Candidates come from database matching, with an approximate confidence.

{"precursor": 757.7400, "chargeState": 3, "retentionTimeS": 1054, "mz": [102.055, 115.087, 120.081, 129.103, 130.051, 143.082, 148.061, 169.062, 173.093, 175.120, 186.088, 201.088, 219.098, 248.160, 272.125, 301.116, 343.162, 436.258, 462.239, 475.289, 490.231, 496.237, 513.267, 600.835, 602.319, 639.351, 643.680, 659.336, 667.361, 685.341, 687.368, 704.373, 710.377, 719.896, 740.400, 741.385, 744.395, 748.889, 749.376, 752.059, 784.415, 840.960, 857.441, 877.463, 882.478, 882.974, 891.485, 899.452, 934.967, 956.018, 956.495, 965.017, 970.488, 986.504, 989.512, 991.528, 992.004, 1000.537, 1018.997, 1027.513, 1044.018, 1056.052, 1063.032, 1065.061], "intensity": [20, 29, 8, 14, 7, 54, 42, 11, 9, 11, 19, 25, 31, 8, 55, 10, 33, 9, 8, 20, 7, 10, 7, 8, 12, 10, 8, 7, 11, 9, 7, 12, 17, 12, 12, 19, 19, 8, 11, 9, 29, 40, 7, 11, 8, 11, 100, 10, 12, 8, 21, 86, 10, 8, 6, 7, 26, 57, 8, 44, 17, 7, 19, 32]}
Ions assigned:
y2: 248.160
y4: 475.289
y6: 687.368
y7: 744.395
y13++: 719.896
y14++: 784.415
y15++: 840.960
y16++: 891.485
y17++: 965.017
y18++: 1000.537
y18+++: 667.361
y19++: 1065.061
y19+++: 710.377
b2: 143.082
b3: 272.125
b4: 343.162
b5: 490.231
b7: 704.373
b9: 989.512
b20++: 1063.032
y1-H2O: 129.103
y16-H2O++: 882.478
y16-NH3++: 882.974
y17-H2O++: 956.018
y17-NH3++: 956.495
y18-H2O++: 991.528
y19-H2O++: 1056.052
a2: 115.087
a5: 462.239
prec-NH3+++: 752.059
AE-CO internal: 173.093
QG internal: 186.088
AE internal: 201.088
imm(E): 102.055
imm(F): 120.081
What it could be: {"AAEAFTLERPQQGKGPDVQTK": "fairly confident"}
Modified residues: none
Elemental formula: C98H159N29O33
Calculated monoisotopic mass: 2270.1655 Da
Mass error: +14.4 ppm
Intensity explained: 68%
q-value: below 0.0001

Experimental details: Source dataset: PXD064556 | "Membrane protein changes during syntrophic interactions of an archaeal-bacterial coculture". The study covers Nitratidesulfovibrio vulgaris str. Hildenborough and Methanococcus maripaludis S2. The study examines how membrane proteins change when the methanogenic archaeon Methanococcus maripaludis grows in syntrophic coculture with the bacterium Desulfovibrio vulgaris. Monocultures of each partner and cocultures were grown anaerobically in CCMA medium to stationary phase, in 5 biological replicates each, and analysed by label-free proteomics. Recorded for this sample: material: whole cells; medium: CCMA medium, anaerobic, 37 °C; time: stationary phase. The peptides result from digestion with trypsin. Acquisition details: instrument Orbitrap Exploris 480, fragmentation HCD.